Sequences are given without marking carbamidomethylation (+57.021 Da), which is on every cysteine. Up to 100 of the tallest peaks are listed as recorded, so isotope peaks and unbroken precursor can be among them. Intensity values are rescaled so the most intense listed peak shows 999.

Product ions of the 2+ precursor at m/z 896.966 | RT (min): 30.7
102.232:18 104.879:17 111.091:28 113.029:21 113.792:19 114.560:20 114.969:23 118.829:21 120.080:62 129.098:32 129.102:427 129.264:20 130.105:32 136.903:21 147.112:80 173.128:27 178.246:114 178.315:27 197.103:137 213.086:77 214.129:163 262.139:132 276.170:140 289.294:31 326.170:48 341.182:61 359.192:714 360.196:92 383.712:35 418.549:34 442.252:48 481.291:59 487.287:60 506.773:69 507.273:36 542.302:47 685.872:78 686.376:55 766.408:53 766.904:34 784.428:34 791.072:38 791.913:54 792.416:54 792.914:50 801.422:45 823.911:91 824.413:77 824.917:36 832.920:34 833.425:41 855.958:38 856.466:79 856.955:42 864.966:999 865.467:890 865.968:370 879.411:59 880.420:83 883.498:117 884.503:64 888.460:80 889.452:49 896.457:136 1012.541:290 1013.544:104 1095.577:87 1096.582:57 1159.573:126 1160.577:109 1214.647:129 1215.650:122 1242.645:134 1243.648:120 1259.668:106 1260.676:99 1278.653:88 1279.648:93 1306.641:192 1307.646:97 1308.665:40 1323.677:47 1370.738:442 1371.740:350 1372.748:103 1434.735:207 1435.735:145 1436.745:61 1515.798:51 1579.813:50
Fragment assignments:
- y1, 147.112
- y2, 262.139
- y3, 359.192
- y4, 487.287
- y14, 1579.813
- b2, 214.129
- b5, 481.291
- b8, 784.428
- b9, 883.498
- b9++, 442.252
- b10, 1012.541
- b10++, 506.773
- b11, 1159.573
- b12, 1306.641
- b13, 1434.735
- b15++, 823.911
- y1-H2O, 129.102
- y3-H2O, 341.182
- y14-CH4SO, 1515.798
- b2-NH3, 197.103
- b8-H2O++, 383.712
- b11-CH4SO, 1095.577
- b12-CH4SO, 1242.645
- b13-CH4SO, 1370.738
- a12, 1278.653
- p-CH4SO++, 864.966
- int. PD, 213.086
- int. FK, 276.170
- immonium F, 120.080
- y1-H2O M+1, 130.105
- y3 M+1, 360.196
- b10++ M+1, 507.273
- b15++ M+1, 824.413
- b15++ M+2, 824.917
- p-CH4SO++ M+1, 865.467
- p-CH4SO++ M+2, 865.968
- b9 M+1, 884.503
- b10 M+1, 1013.544
- b11-CH4SO M+1, 1096.582
- b11 M+1, 1160.577
- b12-CH4SO M+1, 1243.648
- a12 M+1, 1279.648
- b12 M+1, 1307.646
- b13-CH4SO M+1, 1371.740
- b13-CH4SO M+2, 1372.748
- b13 M+1, 1435.735
- b13 M+2, 1436.745
Assignment: GRPAVTTTVEM[Oxidation]FKPDK, very strong
Modified residues: oxidation on M11 | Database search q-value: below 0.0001 | Observed mass: 1791.917 Da | Order taken from the database: G1-R2, P3-V5

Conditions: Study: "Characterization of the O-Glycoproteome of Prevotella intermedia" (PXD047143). The sample analysed here came from Prevotella intermedia ATCC 25611 = DSM 20706. The sample: strain: ATCC 25611. Digestion of the proteins employed trypsin. Measured on Orbitrap Fusion Lumos.